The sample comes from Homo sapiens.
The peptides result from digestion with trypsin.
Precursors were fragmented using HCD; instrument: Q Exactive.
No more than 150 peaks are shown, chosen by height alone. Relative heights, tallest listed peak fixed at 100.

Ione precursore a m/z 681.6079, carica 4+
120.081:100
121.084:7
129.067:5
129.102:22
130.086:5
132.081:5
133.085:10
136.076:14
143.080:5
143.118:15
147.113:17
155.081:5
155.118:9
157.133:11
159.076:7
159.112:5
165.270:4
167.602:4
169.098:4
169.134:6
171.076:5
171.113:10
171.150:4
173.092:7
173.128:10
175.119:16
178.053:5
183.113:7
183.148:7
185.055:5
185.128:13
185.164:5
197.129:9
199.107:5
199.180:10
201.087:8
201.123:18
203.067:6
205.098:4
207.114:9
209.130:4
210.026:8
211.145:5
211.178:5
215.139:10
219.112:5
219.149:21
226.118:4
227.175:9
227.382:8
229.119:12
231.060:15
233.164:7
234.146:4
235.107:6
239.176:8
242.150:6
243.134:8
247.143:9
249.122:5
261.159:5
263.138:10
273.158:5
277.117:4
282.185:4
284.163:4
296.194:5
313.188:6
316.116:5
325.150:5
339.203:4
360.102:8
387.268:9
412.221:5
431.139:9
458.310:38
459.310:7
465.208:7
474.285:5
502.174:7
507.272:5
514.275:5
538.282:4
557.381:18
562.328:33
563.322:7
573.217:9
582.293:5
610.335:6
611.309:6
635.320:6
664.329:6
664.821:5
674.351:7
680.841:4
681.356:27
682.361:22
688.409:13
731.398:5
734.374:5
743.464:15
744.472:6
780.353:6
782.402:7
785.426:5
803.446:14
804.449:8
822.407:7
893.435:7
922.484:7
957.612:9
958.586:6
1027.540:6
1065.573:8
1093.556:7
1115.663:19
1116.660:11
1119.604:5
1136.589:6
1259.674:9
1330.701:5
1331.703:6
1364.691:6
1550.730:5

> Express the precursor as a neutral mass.
Using (m/z − 1.00728) × 4, the mass is 2722.402 Da.

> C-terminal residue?
Arginine, symbol R.

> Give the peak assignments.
[(175.12, "y1"), (203.07, "a2"), (231.06, "b2"), (242.15, "internal AAV"), (313.19, "internal AAAV"), (316.12, "internal DEA"), (360.10, "b3"), (387.27, "y3"), (431.14, "b4"), (458.31, "y4"), (459.31, "y4 M+1"), (502.17, "b5"), (507.27, "y9-H2O²⁺"), (557.38, "y5"), (573.22, "b6"), (688.41, "y6"), (734.37, "y13²⁺"), (782.40, "y14-NH3²⁺"), (785.43, "y7-H2O"), (803.45, "y7"), (804.45, "y7 M+1"), (1259.67, "y11"), (1330.70, "y12"), (1331.70, "y12 M+1")]

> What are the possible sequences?
DDEAAAVALSSLIHALDDLDMVAIVR
Match probability: 99%
Lower-ranked matches: none

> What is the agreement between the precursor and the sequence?
The calculated m/z comes out at 681.6035, for an error of +6.5 ppm.

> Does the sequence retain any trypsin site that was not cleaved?
No site was missed.